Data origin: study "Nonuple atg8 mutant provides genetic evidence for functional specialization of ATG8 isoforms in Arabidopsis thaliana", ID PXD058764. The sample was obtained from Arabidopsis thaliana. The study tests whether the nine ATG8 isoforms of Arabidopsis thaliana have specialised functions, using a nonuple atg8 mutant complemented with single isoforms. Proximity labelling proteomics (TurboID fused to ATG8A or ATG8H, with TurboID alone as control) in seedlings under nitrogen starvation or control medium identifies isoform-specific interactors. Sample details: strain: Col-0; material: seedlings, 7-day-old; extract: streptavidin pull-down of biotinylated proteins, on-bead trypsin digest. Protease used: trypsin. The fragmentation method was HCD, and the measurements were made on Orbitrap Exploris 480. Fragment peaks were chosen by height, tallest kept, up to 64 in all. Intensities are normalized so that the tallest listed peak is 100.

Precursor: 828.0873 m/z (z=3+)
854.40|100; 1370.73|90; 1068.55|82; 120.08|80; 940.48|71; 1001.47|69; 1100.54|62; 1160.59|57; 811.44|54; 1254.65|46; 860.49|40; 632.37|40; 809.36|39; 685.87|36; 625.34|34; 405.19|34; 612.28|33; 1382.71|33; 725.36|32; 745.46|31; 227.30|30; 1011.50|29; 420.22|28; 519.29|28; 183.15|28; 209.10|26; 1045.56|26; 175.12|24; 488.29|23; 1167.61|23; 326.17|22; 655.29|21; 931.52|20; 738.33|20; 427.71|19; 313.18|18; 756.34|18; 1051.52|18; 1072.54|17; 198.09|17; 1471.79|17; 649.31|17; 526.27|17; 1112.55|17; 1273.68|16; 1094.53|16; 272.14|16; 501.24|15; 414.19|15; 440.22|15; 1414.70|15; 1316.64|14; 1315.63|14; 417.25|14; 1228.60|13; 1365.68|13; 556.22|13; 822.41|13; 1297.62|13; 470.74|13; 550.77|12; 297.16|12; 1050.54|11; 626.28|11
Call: RDPNEIEFVQSVQESVHALER, 0.90
Calculated monoisotopic mass: 2481.2248 Da
Explained intensity: 53%
Cleavages seen: 14 of 20
Neutral mass: 2481.240 Da
Annotation: {"854.40": "b7", "1068.55": "y9", "120.08": "imm. F", "1001.47": "b8", "1100.54": "b9", "811.44": "y7", "1254.65": "y11", "625.34": "y5", "612.28": "b5", "1382.71": "y12", "725.36": "b6", "209.10": "internal HA", "175.12": "y1", "488.29": "y4", "1167.61": "y10", "427.71": "b7++", "313.18": "y5++", "1051.52": "y9-NH3", "1072.54": "a9", "649.31": "b11-H2O++", "526.27": "y9-NH3++", "272.14": "b2", "501.24": "b8++", "1414.70": "b12", "1316.64": "b11 isotope", "1315.63": "b11", "417.25": "y3", "1228.60": "b10", "1365.68": "y12-NH3", "822.41": "p-NH3+++", "1297.62": "b11-H2O", "550.77": "b9++", "1050.54": "y9-H2O"}